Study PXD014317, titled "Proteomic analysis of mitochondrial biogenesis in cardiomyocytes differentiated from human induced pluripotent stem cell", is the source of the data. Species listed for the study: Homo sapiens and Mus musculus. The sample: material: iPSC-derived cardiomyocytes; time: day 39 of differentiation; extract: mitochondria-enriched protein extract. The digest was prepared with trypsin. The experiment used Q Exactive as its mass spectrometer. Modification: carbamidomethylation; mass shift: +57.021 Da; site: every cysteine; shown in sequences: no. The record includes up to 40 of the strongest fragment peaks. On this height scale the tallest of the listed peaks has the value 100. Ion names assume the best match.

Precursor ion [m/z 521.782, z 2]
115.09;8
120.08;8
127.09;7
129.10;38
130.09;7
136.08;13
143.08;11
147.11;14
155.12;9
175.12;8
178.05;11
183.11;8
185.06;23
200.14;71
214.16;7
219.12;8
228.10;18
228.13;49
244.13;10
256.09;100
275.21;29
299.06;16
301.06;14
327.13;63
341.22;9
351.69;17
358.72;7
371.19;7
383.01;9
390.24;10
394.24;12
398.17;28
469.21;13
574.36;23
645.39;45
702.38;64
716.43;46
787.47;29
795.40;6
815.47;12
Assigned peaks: y1 +R at 175.12; y4 +RSR at 574.36; y5 +A at 645.39; y6 +A at 716.43; y6++ at 358.72; b4 at 327.13; b5 +A at 398.17; b6 +A at 469.21
Putative peptide: GGDPAARSRR
ID confidence: 0.40
Alternatives: GGPDAARSRR, 0.40
Two adjacent residues could be the other way round.
Observed mass: 1041.549 Da